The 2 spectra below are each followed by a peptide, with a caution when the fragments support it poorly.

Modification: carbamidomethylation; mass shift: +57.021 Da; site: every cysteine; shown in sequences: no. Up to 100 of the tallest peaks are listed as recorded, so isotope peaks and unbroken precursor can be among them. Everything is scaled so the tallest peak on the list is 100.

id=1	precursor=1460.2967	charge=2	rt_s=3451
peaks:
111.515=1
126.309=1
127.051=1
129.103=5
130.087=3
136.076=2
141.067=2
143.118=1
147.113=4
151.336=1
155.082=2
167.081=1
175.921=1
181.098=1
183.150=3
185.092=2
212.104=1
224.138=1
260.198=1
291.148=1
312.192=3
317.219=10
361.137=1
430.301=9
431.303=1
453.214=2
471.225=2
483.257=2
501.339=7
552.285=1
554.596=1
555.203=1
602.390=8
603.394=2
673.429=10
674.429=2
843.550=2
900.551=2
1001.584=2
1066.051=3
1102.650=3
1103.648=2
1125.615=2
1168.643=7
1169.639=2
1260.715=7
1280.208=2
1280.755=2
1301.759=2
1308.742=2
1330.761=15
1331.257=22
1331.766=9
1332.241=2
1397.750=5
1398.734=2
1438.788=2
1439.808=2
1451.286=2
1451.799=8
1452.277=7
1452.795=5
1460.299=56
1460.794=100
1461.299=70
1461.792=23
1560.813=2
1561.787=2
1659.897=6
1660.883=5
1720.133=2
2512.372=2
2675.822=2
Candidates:
1) SGDTPITVRQLGTAYVSATTGAVATALGLK - firm, 99%
Formula: C127H215N35O43
Precursor neutral mass: 2918.579 Da
Explained peaks: 147.113: y1; 260.198: y2; 317.219: y3; 430.301: y4; 501.339: y5; 602.390: y6; 673.429: y7; 843.550: y9; 900.551: y10; 1001.584: y11; 1102.650: y12; 1260.715: y14; 1280.208: y26^2; 1330.761: y27^2; 361.137: b4; 1168.643: b11; 1397.750: b14; 1560.813: b15; 1659.897: b16; 129.103: y1-H2O; 130.087: y1-NH3; 127.051: b2-H2O; 1066.051: b22-NH3^2; 1451.286: precursor-H2O^2; 1451.799: precursor-NH3^2; 1460.299: precursor^2; 312.192: int(TPI); 136.076: immonium Y; 431.303: y4 M+1; 603.394: y6 M+1; 674.429: y7 M+1; 1103.648: y12 M+1; 1169.639: b11 M+1; 1331.257: y27^2 M+1; 1331.766: y27^2 M+2; 1460.794: precursor^2 M+1; 1461.299: precursor^2 M+2; 1461.792: precursor^2 M+3

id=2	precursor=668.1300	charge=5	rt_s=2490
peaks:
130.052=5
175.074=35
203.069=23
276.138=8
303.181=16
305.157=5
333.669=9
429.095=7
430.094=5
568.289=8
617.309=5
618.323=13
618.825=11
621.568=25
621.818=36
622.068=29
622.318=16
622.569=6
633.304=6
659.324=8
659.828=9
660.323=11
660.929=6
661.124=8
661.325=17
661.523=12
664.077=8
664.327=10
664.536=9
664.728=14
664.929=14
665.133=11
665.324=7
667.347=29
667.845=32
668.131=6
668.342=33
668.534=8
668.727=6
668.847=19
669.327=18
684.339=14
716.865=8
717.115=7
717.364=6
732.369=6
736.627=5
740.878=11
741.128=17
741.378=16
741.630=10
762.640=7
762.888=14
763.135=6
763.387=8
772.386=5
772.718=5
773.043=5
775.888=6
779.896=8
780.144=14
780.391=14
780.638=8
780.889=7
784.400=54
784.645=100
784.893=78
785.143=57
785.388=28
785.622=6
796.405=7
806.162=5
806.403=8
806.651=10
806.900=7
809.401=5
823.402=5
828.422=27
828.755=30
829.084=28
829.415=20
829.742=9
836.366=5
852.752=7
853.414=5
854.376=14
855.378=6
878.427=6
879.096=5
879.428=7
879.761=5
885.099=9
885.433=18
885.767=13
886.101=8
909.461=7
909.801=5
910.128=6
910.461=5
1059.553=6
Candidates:
1) DSSSPHSGVPAEVLCRGRDFVMWKFTQSR - tentative, 60%
Precursor neutral mass: 3335.614 Da
Explained peaks: 772.386: y18^3; 828.422: y20^3; 909.461: y23^3; 203.069: b2; 854.376: b9; 836.366: b9-H2O; 175.074: a2; 664.536: precursor-H2O^5; 664.728: precursor-NH3^5; 668.131: precursor^5; 664.929: precursor-NH3^5 M+1; 665.133: precursor-NH3^5 M+2; 772.718: y18^3 M+1; 828.755: y20^3 M+1; 829.084: y20^3 M+2; 829.415: y20^3 M+3; 855.378: b9 M+1; 909.801: y23^3 M+1; 910.128: y23^3 M+2; 910.461: y23^3 M+3

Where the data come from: Species: Homo sapiens. Peptides were generated by digestion with trypsin. Frag. method: HCD.